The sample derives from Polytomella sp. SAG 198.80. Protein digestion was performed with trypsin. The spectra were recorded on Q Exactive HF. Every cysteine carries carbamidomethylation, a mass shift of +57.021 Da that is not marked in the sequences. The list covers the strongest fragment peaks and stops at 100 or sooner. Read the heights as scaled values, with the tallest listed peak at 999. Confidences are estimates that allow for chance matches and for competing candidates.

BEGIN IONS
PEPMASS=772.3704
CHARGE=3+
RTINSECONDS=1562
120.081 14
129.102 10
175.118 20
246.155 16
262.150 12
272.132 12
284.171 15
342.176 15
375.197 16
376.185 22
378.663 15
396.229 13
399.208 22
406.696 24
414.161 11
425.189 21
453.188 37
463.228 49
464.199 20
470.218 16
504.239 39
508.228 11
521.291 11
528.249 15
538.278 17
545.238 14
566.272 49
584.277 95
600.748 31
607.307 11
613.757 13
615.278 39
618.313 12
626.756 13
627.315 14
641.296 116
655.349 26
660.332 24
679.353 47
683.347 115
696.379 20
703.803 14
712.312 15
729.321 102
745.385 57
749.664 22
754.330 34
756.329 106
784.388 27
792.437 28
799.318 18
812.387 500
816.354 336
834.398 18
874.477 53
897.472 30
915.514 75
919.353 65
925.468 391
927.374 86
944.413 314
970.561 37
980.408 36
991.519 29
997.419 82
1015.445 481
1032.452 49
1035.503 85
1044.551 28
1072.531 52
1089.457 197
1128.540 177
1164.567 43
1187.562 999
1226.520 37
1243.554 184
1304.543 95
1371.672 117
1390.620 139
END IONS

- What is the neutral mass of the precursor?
  Using (m/z − 1.00728) × 3, the mass is 2314.089 Da.

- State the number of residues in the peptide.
  It contains 20 residues.

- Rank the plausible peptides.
  QFGHIILTTSQGIM(+31.99)DHEEAR (probable, 90%)

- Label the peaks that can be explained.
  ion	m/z
immonium F	120.081
y1	175.118
y2	246.155
y3	375.197
y6++	378.663
b7-H2O++	396.229
b4-NH3	453.188
b4	470.218
y4	504.239
y9++	545.238
b5-NH3	566.272
y10-NH3++	600.748
y5	641.296
b6-NH3	679.353
b6	696.379
y6	756.329
b7-NH3	792.437
y7	919.353
y8	1032.452
y9	1089.457
y11	1304.543

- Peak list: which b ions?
  b4 and b6.

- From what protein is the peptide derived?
  30S ribosomal protein S8, chloroplastic (PPAR00522_LOCUS7268, A0A7S0YBE7, Polytomella parva), residues 98 to 117.

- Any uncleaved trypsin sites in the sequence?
  No missed cleavages.